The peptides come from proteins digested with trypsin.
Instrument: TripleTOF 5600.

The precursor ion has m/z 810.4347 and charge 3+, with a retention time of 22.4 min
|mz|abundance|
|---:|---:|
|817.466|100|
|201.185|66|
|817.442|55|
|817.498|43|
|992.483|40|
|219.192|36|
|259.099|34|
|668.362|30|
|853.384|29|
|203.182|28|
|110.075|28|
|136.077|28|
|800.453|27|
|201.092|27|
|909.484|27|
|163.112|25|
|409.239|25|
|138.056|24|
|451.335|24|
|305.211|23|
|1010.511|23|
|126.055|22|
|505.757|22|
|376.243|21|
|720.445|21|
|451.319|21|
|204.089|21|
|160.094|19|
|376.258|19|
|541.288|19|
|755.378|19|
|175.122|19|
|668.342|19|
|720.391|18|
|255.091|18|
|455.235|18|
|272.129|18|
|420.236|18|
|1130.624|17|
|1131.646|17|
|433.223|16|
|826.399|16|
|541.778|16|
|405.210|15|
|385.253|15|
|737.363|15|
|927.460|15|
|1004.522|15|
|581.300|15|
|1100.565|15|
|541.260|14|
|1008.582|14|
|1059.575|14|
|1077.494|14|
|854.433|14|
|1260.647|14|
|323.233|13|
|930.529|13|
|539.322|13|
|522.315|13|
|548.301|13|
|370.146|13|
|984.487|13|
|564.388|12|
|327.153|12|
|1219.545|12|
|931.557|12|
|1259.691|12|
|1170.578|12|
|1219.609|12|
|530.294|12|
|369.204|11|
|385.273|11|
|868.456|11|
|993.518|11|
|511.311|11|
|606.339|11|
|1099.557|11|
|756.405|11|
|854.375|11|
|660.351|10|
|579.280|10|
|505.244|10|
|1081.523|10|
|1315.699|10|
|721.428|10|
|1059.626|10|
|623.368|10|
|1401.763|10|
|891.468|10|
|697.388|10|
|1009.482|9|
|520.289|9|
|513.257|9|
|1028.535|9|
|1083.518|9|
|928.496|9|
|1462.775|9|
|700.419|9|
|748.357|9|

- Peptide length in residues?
  The peptide has 20 residues.

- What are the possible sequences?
  (+304.21)-AYESATTAAEAELPPTHPIR [almost certain]

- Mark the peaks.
  y1 = 175.122, y3 = 385.253, y4 = 522.315, y5 = 623.368, y7 = 817.466, y7^2 = 409.239, y9 = 1059.575, y9^2 = 530.294, y10 = 1130.624, y11 = 1259.691, y13 = 1401.763, b1 = 376.243, b2 = 539.322, b3 = 668.362, b4 = 755.378, b6 = 927.460, b7 = 1028.535, b8 = 1099.557, b9 = 1170.578, y5-NH3 = 606.339, y7-NH3 = 800.453, b4-H2O = 737.363, b7-H2O = 1010.511, a2 = 511.311, immonium Y = 136.077, cleaved tag = 305.211

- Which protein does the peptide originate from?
  14-3-3 domain-containing protein (Ahy_A08g039906, A0A445ACY5), residues 154 to 173.

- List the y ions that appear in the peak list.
  y1, y3, y4, y5, y7, y9, y10, y11 and y13.

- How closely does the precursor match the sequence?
  The error is +11.6 ppm relative to the theoretical m/z of 810.4253.